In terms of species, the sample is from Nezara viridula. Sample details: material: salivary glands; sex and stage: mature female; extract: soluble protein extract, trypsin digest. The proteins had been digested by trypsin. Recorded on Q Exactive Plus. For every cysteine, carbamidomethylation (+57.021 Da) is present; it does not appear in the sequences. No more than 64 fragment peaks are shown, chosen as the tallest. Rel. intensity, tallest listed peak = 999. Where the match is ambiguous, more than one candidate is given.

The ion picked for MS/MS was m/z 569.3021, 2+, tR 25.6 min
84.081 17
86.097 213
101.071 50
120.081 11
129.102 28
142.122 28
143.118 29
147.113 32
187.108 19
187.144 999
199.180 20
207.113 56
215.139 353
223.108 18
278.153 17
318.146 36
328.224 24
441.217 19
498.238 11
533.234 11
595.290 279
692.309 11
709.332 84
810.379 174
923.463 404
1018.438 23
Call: TIITNPGYMK (high, 99%)
Modifications: none
Theoretical neutral mass: 1136.5900 Da
Precursor error: -0.3 ppm
Matched intensity: 91%
Bond coverage: 8 of 9
Taxon: Nezara viridula
Neutral mass: 1136.590 Da
Fragment matches: 147.113 [y1]; 278.153 [y2]; 441.217 [y3]; 498.238 [y4]; 595.290 [y5]; 709.332 [y6]; 810.379 [y7]; 923.463 [y8]; 215.139 [b2]; 328.224 [b3]; 129.102 [y1-H2O]; 692.309 [y6-NH3]; 187.144 [a2]; 318.146 [int. PGY]; 84.081 [imm K-NH3]; 86.097 [imm L/I]